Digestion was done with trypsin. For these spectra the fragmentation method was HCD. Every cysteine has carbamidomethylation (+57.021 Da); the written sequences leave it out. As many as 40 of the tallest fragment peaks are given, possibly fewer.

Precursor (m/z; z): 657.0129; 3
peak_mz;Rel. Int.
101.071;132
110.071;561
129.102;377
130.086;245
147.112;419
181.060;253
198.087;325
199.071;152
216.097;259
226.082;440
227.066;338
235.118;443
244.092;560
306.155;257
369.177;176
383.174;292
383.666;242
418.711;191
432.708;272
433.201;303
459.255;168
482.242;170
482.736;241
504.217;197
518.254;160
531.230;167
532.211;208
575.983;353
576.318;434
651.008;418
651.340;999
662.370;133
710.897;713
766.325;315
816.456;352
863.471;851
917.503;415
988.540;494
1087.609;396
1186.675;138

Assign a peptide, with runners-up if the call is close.
QDPAHPHVVATGGKENALK
Match confidence: 0.99
Not ruled out: none

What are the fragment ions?
prec-NH3+++ = 651.340, y17++ = 863.471, y14++ = 710.897, immonium H = 110.071, b2 = 244.092, y10 = 988.540, int. HP = 235.118, b2-H2O = 226.082, y17+++ isotope = 576.318, y1 = 147.112, prec-H2O+++ = 651.008, y9 = 917.503, y11 = 1087.609, y1-H2O = 129.102, y17+++ = 575.983, y8 = 816.456, b2-NH3 = 227.066, b7-NH3 = 766.325, b8-NH3++ = 433.201, b7-H2O++ = 383.174, b8-H2O++ = 432.708, a2 = 216.097, int. PAH = 306.155, y1-NH3 = 130.086, b7-NH3++ = 383.666, b9-NH3++ = 482.736, b5-NH3 = 532.211, b9-H2O++ = 482.242, y9++ = 459.255, b5-H2O = 531.230, b10-NH3++ = 518.254, y12 = 1186.675, y13++ = 662.370, a1 = 101.071